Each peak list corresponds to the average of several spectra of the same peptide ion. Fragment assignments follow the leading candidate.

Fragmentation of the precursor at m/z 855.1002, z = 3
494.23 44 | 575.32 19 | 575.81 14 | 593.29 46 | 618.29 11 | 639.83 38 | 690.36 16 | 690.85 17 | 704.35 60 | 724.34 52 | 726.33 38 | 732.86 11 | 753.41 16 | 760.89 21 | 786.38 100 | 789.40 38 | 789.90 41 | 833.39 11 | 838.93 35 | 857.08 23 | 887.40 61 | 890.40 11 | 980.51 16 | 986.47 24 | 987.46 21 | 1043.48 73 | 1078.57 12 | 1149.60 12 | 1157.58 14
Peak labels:
y4	494.23
b11²⁺	575.32
y5	593.29
b12²⁺	639.83
b13²⁺	704.35
y6	724.34
b7	753.41
b14²⁺	760.89
b15²⁺	789.40
b15²⁺+i	789.90
b16²⁺	838.93
y7	887.40
y8	986.47
y8+i	987.46
y9	1043.48
b10	1078.57
b11	1149.60
First choice: LDTVRPAPEVAEELGVYMVGFDR (99%)
PTMs: none; Molecular formula: C114H179N29O36S; Calculated monoisotopic mass: 2562.2788 Da; Intensity explained: 68%; Residues the ladder does not order: L1-A7, P8-V10, G20-R23

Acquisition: The material is from Zea mays. Fragmentation = CID.